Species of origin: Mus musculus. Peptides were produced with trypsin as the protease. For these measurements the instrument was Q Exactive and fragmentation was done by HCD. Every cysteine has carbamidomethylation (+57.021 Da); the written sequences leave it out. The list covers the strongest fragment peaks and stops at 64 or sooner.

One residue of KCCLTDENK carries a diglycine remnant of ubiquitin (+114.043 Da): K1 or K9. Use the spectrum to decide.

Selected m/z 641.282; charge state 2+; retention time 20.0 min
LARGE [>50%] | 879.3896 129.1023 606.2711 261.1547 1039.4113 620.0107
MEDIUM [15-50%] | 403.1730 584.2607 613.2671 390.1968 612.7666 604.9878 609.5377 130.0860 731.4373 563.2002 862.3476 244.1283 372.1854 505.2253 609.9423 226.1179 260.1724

The evidence from y5 at 606.2711, y7 at 879.3896 and y8 at 1039.4113 fits K1 and not K9. The modification is placed on K1, which gives K[+114.0429]CCLTDENK.

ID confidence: 0.99
Fragment ions:
y2 +NK	261.1547
y3 +E	390.1968
y4 +D	505.2253
y5 +T	606.2711
y7 +CL	879.3896
y8 +C	1039.4113
b2 +K[+114.0429]C	403.1730
b3 +C	563.2002
y1-H2O	129.1023
y1-NH3	130.0860
y2-NH3	244.1283
y3-H2O	372.1854
y7-NH3	862.3476